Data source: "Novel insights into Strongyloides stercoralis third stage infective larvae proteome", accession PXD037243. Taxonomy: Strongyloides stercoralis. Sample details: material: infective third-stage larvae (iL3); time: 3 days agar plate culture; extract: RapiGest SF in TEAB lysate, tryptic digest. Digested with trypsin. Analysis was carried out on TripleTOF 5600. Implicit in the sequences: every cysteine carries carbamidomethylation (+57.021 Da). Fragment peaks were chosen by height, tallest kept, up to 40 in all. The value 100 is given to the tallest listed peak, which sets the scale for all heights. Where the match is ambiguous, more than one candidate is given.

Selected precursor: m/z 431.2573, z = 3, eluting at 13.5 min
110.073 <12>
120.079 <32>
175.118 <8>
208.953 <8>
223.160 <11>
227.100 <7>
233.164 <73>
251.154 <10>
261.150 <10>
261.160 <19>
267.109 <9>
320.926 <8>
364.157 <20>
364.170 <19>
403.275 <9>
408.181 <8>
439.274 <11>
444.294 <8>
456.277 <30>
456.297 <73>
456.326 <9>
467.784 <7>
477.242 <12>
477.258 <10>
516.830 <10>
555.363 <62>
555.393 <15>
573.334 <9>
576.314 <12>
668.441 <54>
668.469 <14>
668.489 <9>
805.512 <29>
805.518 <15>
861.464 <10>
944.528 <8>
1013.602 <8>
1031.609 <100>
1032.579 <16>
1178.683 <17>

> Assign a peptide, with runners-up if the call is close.
LFPEHIVPALR
Confidence in the match: firm

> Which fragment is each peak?
110.073 Imm-H
120.079 Imm-F
175.118 y1
233.164 a2
251.154 int. HI
261.160 b2
267.109 int. EH
439.274 y4-NH3
456.297 y4
467.784 y8++
555.363 y5
668.441 y6
805.512 y7
1013.602 y9-H2O
1031.609 y9
1178.683 y10

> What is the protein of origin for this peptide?
Glutathione transferase (A0A0K0DY27), residues 124 to 134.

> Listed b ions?
b2.

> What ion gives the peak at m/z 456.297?
The peak at m/z 456.297 belongs to y4, i.e. the last 4 residues (PALR), charge 1+.

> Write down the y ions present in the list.
y1, y4, y5, y6, y7, y8, y9 and y10.